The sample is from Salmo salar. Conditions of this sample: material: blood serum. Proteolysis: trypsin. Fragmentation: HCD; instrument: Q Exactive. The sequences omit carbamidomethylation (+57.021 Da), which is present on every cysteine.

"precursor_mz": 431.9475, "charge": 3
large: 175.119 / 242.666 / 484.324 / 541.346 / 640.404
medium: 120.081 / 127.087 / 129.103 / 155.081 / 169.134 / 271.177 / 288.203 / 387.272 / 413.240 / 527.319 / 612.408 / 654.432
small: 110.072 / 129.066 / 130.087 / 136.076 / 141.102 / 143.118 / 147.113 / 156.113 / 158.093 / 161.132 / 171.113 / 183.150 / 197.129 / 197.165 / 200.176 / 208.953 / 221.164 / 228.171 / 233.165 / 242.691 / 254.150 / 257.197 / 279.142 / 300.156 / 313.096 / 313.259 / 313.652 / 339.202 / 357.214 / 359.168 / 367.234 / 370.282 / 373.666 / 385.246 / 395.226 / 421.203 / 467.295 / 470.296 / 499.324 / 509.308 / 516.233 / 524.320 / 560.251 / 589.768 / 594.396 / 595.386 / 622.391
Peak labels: [(175.119, "y1"), (288.203, "y2"), (387.272, "y3"), (484.324, "y4"), (242.666, "y4^2"), (541.346, "y5"), (271.177, "y5^2"), (654.432, "y6"), (228.171, "b2"), (357.214, "b3"), (470.296, "b4"), (527.319, "b5"), (640.404, "b6"), (158.093, "y1-NH3"), (467.295, "y4-NH3"), (524.320, "y5-NH3"), (339.202, "b3-H2O"), (509.308, "b5-H2O"), (622.391, "b6-H2O"), (200.176, "a2"), (499.324, "a5"), (612.408, "a6"), (127.087, "internal GP-CO"), (143.118, "internal LG-CO"), (155.081, "internal GP"), (169.134, "internal PV-CO"), (171.113, "internal LG"), (197.129, "internal PV"), (254.150, "internal GPV"), (300.156, "internal ELG"), (367.234, "internal IGPV"), (413.240, "internal ELGI")]
Best candidate: KVELGIIGPVIR [99%]
Chemical formula: C60H108N16O15
Monoisotopic mass: 1292.8180 Da
Explained intensity: 81%
Backbone bonds with an ion: 10 of 11
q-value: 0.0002
Protein's organism: Salmo salar
Observed mass: 1292.821 Da
Order not shown by the fragments: K1-V2